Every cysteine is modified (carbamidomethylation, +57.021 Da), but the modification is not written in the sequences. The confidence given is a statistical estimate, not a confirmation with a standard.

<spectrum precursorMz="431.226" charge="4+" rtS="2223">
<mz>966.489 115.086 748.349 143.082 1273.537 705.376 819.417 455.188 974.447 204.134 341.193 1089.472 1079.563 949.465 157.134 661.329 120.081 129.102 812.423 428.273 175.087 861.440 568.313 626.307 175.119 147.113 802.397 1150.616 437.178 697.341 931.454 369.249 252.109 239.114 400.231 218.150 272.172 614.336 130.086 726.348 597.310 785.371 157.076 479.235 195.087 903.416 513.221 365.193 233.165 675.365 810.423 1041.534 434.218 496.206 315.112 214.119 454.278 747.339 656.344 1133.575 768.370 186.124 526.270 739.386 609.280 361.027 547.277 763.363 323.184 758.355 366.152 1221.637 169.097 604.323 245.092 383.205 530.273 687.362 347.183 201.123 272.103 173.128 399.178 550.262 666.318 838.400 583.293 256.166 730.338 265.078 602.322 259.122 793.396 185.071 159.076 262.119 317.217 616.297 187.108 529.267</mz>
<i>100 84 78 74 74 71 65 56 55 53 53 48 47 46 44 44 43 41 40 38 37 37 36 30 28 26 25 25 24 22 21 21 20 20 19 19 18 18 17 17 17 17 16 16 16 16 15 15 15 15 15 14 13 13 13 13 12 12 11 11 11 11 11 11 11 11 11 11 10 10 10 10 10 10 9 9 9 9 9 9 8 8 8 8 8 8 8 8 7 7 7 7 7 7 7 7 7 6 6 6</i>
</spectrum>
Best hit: HTTDLLTQHKDDVAK
Probability: 90%
Molecular formula: C73H120N22O26
Monoisotopic mass: 1720.8744 Da
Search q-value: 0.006
Observed mass: 1720.875 Da
Order taken from the database: H1-T2, T3-D4, T7-Q8
Explained peaks: 147.113 y1, 218.150 y2, 317.217 y3, 547.277 y5, 675.365 y6, 812.423 y7, 1041.534 y9, 239.114 b2, 455.188 b4, 129.102 y1-H2O, 130.086 y1-NH3, 201.123 y2-NH3, 529.267 y5-H2O, 437.178 b4-H2O, 550.262 b5-H2O, 861.440 p++
Probable co-eluting peptide: AAALFNHNIHGK (3+), giving 143.082 b2, 204.134 y2, 214.119 b3, 341.193 y3, 454.278 y4, 705.376 y6, 819.417 y7, 966.489 y8, 1150.616 y10

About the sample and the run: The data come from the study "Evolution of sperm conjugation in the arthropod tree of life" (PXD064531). Sample details: organism: Cuerna striata; material: spermatostyles (pooled from several males); extract: SDS-PAGE gel slice, in-gel tryptic digest; fraction: gel slice 3. Proteins were proteolysed with trypsin. Acquired on Orbitrap Fusion Lumos.